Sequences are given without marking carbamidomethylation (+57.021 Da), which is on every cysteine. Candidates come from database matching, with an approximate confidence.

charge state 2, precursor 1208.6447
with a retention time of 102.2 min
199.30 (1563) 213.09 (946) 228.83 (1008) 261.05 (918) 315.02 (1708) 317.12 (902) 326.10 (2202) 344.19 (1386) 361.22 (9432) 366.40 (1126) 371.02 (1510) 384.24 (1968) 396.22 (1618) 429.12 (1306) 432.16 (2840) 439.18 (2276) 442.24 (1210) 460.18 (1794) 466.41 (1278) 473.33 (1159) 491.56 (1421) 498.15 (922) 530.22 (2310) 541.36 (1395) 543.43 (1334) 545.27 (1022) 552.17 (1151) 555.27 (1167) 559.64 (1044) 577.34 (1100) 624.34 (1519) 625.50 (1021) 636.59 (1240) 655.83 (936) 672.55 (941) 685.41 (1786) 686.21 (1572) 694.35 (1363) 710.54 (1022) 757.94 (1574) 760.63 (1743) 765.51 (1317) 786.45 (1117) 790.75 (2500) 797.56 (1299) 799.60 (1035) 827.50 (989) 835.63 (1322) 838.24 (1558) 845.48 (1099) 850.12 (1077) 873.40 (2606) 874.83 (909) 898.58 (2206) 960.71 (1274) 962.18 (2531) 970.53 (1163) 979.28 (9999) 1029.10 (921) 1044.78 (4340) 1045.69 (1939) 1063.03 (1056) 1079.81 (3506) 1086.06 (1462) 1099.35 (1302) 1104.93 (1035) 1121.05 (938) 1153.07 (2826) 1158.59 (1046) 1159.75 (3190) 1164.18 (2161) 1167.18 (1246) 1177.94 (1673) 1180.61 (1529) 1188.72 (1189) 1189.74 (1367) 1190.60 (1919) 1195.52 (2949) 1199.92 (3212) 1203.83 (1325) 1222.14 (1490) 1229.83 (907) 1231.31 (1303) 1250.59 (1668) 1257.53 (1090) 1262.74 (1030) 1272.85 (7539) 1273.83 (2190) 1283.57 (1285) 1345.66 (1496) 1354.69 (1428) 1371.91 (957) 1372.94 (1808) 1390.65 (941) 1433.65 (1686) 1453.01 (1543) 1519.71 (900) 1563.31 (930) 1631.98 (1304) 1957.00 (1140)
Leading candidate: DMGGVPDLLFVIDTNKEQLAIK
How sure: 90%
Not ruled out: none
Modifications: none
Formula: C108H178N26O34S
Calculated mass: 2415.2719 Da
Precursor error: +1.2 ppm
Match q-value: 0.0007
Organism: Methylorubrum extorquens
Precursor neutral mass: 2415.275 Da
Stretches of unproven order: D1-G4, P6-D7, T14-K22
Peaks accounted for: 361.22 = b4, 442.24 = b5-H2O, 460.18 = b5, 873.40 = y15++, 898.58 = b9, 979.28 = y17++, 1044.78 = y9, 1159.75 = y10, 1199.92 = p-H2O++, 1229.83 = a12, 1272.85 = y11, 1273.83 = y11 isotope, 1371.91 = y12, 1372.94 = b13, 1631.98 = y14

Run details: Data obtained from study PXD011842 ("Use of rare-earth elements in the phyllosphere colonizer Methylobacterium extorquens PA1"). The origin of the sample is Methylorubrum extorquens PA1. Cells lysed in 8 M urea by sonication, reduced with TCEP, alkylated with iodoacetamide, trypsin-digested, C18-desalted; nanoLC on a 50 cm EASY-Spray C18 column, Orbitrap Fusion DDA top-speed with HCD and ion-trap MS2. Sample details: strain: PA1; material: bacterial cells. Digestion of the proteins employed trypsin. Setup: Orbitrap Fusion, HCD. Fragments were measured at unit resolution, so match them within 0.5 m/z.